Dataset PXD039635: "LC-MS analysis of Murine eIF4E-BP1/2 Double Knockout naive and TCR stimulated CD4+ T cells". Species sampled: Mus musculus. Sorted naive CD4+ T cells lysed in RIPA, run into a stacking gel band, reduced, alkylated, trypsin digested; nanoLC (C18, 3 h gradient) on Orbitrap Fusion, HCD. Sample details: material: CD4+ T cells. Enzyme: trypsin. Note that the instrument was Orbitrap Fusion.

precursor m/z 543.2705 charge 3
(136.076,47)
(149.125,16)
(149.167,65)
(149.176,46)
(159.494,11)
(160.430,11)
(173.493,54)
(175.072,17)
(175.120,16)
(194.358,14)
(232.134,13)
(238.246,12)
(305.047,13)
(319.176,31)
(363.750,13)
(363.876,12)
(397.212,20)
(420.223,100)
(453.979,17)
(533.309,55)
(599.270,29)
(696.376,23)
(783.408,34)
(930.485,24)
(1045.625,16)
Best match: DSPVEAVFSYLTGSR
Confidence: 0.99
PTMs: none | Chemical formula: C72H110N18O25 | Protein match: Nuclear pore complex protein Nup98-Nup96 (Nup98, Q6PFD9) | Position in protein: 1327-1341 | Measured neutral mass: 1626.790 Da | Order taken from the database: D1-A6, G13-S14
Assignments:
m/z 420.223: y4
m/z 533.309: y5
m/z 136.076: immonium Y
m/z 783.408: y7
m/z 319.176: y3
m/z 599.270: b6
m/z 930.485: y8
m/z 696.376: y6
m/z 397.212: PVEA internal
m/z 175.072: a2
m/z 175.120: y1